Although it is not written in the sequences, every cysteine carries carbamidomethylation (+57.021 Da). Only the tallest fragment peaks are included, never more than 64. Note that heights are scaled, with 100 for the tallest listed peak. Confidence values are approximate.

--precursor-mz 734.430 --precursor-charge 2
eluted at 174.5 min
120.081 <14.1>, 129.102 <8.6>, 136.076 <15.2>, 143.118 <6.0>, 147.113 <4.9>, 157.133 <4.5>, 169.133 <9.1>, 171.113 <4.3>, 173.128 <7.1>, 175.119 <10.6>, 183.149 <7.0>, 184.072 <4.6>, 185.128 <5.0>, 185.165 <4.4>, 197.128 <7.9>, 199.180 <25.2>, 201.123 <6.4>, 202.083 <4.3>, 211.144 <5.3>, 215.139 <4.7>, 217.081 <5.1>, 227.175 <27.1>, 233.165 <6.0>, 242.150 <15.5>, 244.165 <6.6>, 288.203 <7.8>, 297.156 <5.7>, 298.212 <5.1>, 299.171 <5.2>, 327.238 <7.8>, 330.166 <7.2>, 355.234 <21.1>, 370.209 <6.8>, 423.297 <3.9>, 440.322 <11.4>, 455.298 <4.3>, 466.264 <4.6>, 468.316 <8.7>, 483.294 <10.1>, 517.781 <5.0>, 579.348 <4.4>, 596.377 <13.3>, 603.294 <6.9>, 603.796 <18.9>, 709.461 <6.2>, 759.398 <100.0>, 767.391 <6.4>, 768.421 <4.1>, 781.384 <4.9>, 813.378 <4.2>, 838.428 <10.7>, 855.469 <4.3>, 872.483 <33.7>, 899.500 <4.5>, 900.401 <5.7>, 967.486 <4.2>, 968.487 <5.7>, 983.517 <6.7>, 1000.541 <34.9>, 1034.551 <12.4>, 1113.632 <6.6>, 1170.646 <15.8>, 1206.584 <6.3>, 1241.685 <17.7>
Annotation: y1+ at 175.119, y2+ at 288.203, y7+ at 759.398, y8+ at 872.483, y9+ at 1000.541, y10+ at 1113.632, y11+ at 1170.646, y12+ at 1241.685, b2+ at 227.175, b3+ at 298.212, b4+ at 355.234, b5+ at 468.316, b6+ at 596.377, b7+ at 709.461, y9-NH3+ at 983.517, b6-NH3+ at 579.348, a2+ at 199.180, a4+ at 327.238, a5+ at 440.322, internal GL-CO at 143.118, internal LA-CO at 157.133, internal GL at 171.113, internal LP-CO at 183.149, internal LA at 185.128, internal LP at 211.144, internal LQ at 242.150, internal GLQ at 299.171, internal AGLQ at 370.209
Candidates, best first:
1) LLAGLQLPTSGELR (confidence 99%)
Chemical formula: C65H114N18O20 | Monoisotopic mass: 1466.8457 Da | Intensity explained: 63% | Cleavages seen: 8 of 13 | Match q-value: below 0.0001 | Neutral mass: 1466.845 Da | Stretches of unproven order: P8-E12

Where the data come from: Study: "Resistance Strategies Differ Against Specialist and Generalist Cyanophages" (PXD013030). Sample conditions: organism: Synechococcus; treatment: cyanophage infection. Peptides were generated by digestion with trypsin. Fragment spectra were generated by HCD and measured on Q Exactive.